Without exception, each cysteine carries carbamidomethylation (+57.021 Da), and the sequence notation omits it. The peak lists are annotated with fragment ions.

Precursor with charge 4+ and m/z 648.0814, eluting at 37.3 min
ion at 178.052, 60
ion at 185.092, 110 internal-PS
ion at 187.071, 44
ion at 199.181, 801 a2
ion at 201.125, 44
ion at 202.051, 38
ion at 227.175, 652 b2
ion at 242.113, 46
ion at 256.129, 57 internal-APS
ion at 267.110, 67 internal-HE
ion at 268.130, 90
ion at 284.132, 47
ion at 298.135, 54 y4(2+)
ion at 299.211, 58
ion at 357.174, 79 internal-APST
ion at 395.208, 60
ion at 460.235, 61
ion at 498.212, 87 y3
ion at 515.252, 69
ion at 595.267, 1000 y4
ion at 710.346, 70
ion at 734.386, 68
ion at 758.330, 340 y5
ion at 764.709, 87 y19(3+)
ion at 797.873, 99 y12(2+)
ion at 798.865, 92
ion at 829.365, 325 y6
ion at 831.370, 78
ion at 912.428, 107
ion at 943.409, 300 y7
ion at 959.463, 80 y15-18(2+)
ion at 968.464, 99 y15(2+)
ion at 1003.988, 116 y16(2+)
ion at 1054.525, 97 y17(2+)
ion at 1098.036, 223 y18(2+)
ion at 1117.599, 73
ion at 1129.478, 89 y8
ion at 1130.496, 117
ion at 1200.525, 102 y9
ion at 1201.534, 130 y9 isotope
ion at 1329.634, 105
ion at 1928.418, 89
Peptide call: ILAPSTALN[Deamidated]IHEKAWNAYPYCR, 80%; or ILAPSTALNIHEKAWNAYPYCR at M+1, 5%
Precursor neutral mass: 2588.296 Da

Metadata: The sample comes from Salmo salar. Sample details: material: skin mucus; time: 7 weeks of feeding. Protease used: trypsin. Tandem mass spectra were obtained on Q Exactive by means of HCD fragmentation.